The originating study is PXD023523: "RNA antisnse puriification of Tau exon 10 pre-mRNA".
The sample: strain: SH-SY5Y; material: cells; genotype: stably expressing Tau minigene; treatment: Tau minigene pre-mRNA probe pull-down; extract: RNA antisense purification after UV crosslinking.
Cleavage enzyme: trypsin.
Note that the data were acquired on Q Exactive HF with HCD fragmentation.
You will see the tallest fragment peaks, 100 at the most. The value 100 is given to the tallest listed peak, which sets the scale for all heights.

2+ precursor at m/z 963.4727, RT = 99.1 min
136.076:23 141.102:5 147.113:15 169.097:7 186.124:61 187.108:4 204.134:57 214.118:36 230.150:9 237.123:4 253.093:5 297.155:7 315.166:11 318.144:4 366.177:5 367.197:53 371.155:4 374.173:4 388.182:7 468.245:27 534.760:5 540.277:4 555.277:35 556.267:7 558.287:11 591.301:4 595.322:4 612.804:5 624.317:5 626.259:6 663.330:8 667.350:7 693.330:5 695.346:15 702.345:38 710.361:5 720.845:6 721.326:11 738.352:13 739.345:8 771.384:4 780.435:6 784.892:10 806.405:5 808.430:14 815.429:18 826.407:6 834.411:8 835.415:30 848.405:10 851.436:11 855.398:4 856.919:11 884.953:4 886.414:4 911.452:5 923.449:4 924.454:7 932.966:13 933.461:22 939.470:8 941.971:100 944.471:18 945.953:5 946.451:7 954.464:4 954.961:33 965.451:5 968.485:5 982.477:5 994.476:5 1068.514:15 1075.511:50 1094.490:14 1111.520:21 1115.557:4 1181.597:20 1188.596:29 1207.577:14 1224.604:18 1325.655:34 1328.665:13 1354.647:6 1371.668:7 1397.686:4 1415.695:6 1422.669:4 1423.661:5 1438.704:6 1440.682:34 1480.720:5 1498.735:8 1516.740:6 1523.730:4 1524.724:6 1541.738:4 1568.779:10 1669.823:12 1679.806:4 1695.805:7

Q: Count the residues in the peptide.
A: 16 residues.

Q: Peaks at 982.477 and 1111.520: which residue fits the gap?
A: gap=129.043; residue=glutamate (E); residue mass=129.043

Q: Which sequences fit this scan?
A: NVTK[+43.0058]DHIMEIFSTYGK [90%]

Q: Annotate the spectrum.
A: a2 at 186.124; y2 at 204.134; y3 at 367.197; y9 at 1075.511; y6 at 702.345; b2 at 214.118; y5 at 555.277; y11 at 1325.655; y12 at 1440.682; p-NH3^2 at 954.961; y10 at 1188.596; y4 at 468.245; Y immonium at 136.076; b9 at 1111.520; y7 at 815.429; y8 at 944.471; b10 at 1224.604; y1 at 147.113; b10-NH3 at 1207.577; b9-NH3 at 1094.490; b6 at 738.352; b7 at 851.436; b6-NH3 at 721.326; y14^2 at 856.919; b3 at 315.166; y14-NH3^2 at 848.405; b7-NH3 at 834.411; y11^2 at 663.330; internal-TK[+43.0058]D at 388.182; b3-H2O at 297.155; y14-NH3 at 1695.805; b9^2 at 556.267; b11 at 1371.668; y12^2 at 720.845; b11-NH3 at 1354.647; internal-DH at 253.093; a6 at 710.361; b8-NH3 at 965.451; b8 at 982.477; internal-DHI at 366.177; b10^2 at 612.804; y12-NH3 at 1423.661; y12-H2O at 1422.669; b13-H2O at 1541.738; y2-NH3 at 187.108; internal-IME at 374.173; p-H2O^2 at 954.464

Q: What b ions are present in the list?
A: b2, b3, b6, b7, b8, b9, b10 and b11.

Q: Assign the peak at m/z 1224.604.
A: The peak at m/z 1224.604 belongs to b10, i.e. the first 10 residues (NVTKDHIMEI), charge 1+.

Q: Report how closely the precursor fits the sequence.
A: The deviation from the calculated m/z of 963.4749 is -2.3 ppm.